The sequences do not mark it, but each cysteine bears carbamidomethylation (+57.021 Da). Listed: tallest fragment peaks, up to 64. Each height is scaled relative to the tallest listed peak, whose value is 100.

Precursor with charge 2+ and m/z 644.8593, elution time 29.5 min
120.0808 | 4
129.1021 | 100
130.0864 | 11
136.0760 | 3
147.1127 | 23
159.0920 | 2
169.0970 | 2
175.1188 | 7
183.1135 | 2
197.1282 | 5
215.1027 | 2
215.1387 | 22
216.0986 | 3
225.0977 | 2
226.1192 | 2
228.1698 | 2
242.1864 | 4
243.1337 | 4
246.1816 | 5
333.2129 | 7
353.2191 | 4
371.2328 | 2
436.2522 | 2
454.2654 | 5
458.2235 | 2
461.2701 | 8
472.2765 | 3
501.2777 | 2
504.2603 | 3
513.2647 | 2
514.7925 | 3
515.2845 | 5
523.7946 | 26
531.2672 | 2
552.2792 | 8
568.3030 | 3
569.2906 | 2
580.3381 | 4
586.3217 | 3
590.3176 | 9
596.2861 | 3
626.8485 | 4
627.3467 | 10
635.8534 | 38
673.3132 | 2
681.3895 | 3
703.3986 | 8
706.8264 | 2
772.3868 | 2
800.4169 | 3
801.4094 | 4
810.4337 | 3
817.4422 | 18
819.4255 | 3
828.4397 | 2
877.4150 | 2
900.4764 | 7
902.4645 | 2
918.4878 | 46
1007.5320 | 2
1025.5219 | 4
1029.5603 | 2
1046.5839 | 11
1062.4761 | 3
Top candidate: ELKTNLEQSVK [confident]
Theoretical neutral mass: 1287.7034 Da | Error: +0.5 ppm | Bond coverage: 10 of 10 | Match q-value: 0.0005 | Species: Dicentrarchus labrax | Measured neutral mass: 1287.704 Da | Specificity: one end was not made by the enzyme
Annotation: 129.1021: y1-H2O, 130.0864: y1-NH3, 147.1127: y1, 215.1387: a2, 216.0986: internal-TN, 228.1698: y2-H2O, 242.1864: internal-LK, 243.1337: b2, 246.1816: y2, 333.2129: y3, 353.2191: b3-H2O, 371.2328: b3, 454.2654: b4-H2O, 458.2235: internal-TNLE, 461.2701: y4, 472.2765: b4, 513.2647: b9-H2O²⁺, 514.7925: y9-H2O²⁺, 515.2845: y9-NH3²⁺, 523.7946: y9²⁺, 568.3030: b5-H2O, 569.2906: b5-NH3, 580.3381: y10²⁺, 586.3217: b5, 590.3176: y5, 635.8534: parent-H2O²⁺, 681.3895: b6-H2O, 703.3986: y6, 800.4169: y7-NH3, 810.4337: b7-H2O, 817.4422: y7, 828.4397: b7, 900.4764: y8-H2O, 918.4878: y8, 1025.5219: b9-H2O, 1029.5603: y9-NH3, 1046.5839: y9

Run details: Sample organism: Dicentrarchus labrax. Recorded for this sample: material: blood serum. Digestion was done with trypsin. Instrument = Orbitrap Exploris 480.